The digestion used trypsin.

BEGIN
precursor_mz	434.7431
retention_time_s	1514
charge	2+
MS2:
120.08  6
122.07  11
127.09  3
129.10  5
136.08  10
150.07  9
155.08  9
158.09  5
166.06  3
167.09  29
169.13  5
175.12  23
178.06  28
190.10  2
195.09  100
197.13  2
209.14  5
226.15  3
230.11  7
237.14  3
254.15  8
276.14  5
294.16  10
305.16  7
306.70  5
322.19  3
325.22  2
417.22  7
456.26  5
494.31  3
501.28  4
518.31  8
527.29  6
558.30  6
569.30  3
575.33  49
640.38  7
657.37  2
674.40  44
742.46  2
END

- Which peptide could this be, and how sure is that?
  - GHVGPVFR [99%]

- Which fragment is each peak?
    175.12 y1 +R
  322.19 y2 +F
  518.31 y4 +PV
  575.33 y5 +G
  674.40 y6 +V
  195.09 b2 +GH
  294.16 b3 +V
  158.09 y1-NH3
  305.16 y2-NH3
  501.28 y4-NH3
  558.30 y5-NH3
  657.37 y6-NH3
  276.14 b3-H2O
  167.09 a2
  127.09 internal GP-CO
  155.08 internal GP
  169.13 internal PV-CO
  197.13 internal PV
  209.14 internal HV-CO
  237.14 internal HV
  254.15 internal VGP
  120.08 F immonium

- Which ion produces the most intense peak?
  The signal at m/z 195.09 corresponds to b2, namely the first 2 residues (GH), charge 1+.

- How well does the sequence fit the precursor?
  We calculate m/z 434.7430, so the error is +0.1 ppm.

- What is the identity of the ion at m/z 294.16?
  The annotation at m/z 294.16 is b3, which stands for the first 3 residues (GHV), charge 1+.

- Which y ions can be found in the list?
  y1, y2, y4, y5 and y6.